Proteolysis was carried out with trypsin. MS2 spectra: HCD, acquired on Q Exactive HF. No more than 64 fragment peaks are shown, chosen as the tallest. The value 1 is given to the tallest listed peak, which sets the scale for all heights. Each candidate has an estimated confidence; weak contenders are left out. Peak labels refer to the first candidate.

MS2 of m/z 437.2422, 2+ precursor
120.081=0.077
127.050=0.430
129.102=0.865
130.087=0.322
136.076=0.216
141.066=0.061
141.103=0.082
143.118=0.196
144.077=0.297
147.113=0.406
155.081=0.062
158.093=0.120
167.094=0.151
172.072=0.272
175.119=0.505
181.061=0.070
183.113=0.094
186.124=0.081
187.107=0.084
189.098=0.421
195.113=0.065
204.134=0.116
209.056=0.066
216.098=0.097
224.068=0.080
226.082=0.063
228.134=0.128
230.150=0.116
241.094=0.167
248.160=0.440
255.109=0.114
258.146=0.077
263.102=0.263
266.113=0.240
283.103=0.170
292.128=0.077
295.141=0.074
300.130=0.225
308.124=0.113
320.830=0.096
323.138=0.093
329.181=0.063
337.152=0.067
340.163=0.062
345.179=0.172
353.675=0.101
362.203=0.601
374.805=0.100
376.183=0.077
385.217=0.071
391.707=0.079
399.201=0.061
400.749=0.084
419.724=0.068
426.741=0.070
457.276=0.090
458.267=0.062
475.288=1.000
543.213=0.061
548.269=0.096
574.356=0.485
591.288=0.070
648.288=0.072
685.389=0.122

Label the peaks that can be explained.
y1 +K at 147.113, y2 +T at 248.160, y3 +N at 362.203, y4 +L at 475.288, y5 +V at 574.356, b1 +(cam)-N at 172.072, b2 +Q at 300.130, b3 +V at 399.201, y1-H2O at 129.102, y1-NH3 at 130.087, y2-H2O at 230.150, y3-NH3 at 345.179, y4-H2O at 457.276, y6-NH3 at 685.389, b2-NH3 at 283.103, a1 at 144.077, int NT at 216.098, int QV at 228.134, int LNT at 329.181

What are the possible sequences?
(cam)-NQVLNTK (90%)

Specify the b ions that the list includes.
b1, b2 and b3.

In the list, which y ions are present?
y1, y2, y3, y4 and y5.